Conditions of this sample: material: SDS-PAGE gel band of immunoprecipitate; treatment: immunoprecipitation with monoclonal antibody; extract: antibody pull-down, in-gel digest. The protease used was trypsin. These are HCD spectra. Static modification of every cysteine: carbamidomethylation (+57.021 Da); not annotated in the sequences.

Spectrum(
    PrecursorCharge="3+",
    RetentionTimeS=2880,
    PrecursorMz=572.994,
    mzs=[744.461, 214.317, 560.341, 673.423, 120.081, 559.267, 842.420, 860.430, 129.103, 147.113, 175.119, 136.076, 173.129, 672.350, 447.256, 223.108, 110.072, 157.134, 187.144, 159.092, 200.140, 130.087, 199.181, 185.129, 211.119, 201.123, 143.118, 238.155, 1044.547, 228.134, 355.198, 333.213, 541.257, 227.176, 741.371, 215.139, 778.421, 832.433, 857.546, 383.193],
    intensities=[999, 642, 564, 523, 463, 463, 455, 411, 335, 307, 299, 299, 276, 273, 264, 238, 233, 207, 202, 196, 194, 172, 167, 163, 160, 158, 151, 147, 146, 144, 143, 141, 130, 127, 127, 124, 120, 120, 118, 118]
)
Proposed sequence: ARPM(ox)SLSTIAILNSVK [high]
Modified residues: oxidation on M4
Calculated mass: 1715.9604 Da
Intensity explained: 71%
Backbone bonds with an ion: 9 of 15
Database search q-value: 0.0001
Source protein: Condensin-2 complex subunit D3 (NCAPD3, P42695)
Location: 1344-1359
Annotated peaks: 129.103 is y1-H2O; 130.087 is y1-NH3; 147.113 is y1; 157.134 is internal IA-CO; 173.129 is internal SL-CO; 185.129 is internal IA; 187.144 is internal TI-CO; 199.181 is internal IL-CO; 200.140 is internal LN-CO; 201.123 is internal SL; 211.119 is b2-NH3; 215.139 is internal TI; 227.176 is internal IL; 228.134 is internal LN; 333.213 is y3; 447.256 is y4; 541.257 is b5-H2O; 559.267 is b5; 560.341 is y5; 672.350 is b6; 673.423 is y6; 741.371 is b7-H2O; 744.461 is y7; 832.433 is a8; 842.420 is b8-H2O; 857.546 is y8; 860.430 is b8; 1044.547 is b10